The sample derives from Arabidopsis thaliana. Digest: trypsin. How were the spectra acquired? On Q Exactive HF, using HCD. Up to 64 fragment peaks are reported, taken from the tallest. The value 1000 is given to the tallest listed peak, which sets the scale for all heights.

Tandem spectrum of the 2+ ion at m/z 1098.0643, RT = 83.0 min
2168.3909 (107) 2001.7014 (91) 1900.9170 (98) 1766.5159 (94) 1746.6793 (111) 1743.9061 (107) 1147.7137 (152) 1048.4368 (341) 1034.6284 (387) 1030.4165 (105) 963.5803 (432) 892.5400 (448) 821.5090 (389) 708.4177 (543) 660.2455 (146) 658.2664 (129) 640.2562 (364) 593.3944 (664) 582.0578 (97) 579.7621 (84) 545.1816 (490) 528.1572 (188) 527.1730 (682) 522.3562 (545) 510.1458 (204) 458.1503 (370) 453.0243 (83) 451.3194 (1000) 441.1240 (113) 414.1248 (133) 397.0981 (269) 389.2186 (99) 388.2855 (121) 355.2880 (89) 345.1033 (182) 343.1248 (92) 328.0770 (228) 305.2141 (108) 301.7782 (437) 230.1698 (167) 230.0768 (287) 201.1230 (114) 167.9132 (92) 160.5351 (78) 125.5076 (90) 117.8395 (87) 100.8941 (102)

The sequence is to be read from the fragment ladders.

The precursor m/z of 1098.0643 at charge 2+ translates to a neutral mass of 2194.114 Da.

y-ion ladder, read starting at the C-terminus, from H2O plus a proton (19.018):
y1 451.3194: +432.3016 = K(+304.21)
y2 522.3562: +71.0368 = A
y3 593.3944: +71.0382 = A
y4 708.4177: +115.0233 = D
y5 821.5090: +113.0913 = L/I
y6 892.5400: +71.0310 = A
y7 963.5803: +71.0403 = A
y8 1034.6284: +71.0481 = A
y9 1147.7137: +113.0853 = L/I
Spacing between the final y ion and MH+: 1047.41 = a gap, not read here

b ladder (N-terminus first), start = proton (1.007):
b 343.1248: +342.1175 = a gap, not read here
b 458.1503: +115.0255 = D
b 545.1816: +87.0313 = S
b 658.2664: +113.0848 = L/I
b 1048.4368: +390.1704 = a gap, not read here

Sequence with mass gaps: <342.1175>DSL<390.1704>LAAALDAAK(tmtpro). L stands for leucine or isoleucine, which have the same mass.

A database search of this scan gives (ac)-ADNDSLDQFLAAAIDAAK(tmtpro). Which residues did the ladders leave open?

342.1175 = (ac)-ADN (calculated 342.118)
390.1704 = DQF (calculated 390.154)
Peptide mass: 2194.108 Da (calculated).

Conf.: firm, 99%
Fragment annotation:
ion	m/z
internal SL	201.1230
internal DN	230.0768
whole tag	305.2141
b3	343.1248
internal DND	345.1033
internal QFL	389.2186
b4-NH3	441.1240
y1	451.3194
b4	458.1503
y2	522.3562
b5-H2O	527.1730
b5-NH3	528.1572
b5	545.1816
y3	593.3944
b6-H2O	640.2562
b6	658.2664
y4	708.4177
y5	821.5090
y6	892.5400
y7	963.5803
b9-H2O	1030.4165
y8	1034.6284
b9	1048.4368
y9	1147.7137